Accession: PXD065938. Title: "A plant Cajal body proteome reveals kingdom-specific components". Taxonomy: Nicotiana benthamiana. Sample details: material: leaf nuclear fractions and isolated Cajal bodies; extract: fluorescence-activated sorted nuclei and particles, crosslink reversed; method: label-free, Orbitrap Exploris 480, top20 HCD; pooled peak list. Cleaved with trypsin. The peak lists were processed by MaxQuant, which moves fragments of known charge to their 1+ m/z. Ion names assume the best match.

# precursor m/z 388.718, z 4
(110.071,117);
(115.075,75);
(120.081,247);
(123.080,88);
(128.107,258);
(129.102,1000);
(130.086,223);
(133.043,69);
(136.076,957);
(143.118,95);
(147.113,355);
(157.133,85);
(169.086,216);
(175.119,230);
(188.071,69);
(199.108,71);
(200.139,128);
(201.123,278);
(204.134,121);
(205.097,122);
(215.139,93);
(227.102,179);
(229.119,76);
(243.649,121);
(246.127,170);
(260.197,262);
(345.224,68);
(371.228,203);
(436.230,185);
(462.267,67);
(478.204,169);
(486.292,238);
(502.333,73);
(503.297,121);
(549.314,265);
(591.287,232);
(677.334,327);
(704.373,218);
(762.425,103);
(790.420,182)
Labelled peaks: 147.113 (y1) | 260.197 (y2) | 486.292 (y4) | 243.649 (y4^2) | 200.139 (b2) | 677.334 (b7) | 790.420 (b8) | 129.102 (y1-H2O) | 130.086 (y1-NH3) | 371.228 (y3-H2O) | 762.425 (a8) | 478.204 (int. PGADH) | 591.287 (int. PGADHL) | 110.071 (immonium H) | 136.076 (immonium Y)
Putative IDs:
1. AKPGADHLLYPEIK: 0.90
Modified residues: none; Molecular formula: C72H114N18O20; Calculated monoisotopic mass: 1550.8457 Da; Cleavages seen: 6 of 13; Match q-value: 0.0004; Residues whose order the peaks leave open: A1-K2, P3-H7, L9-Y10, P11-E12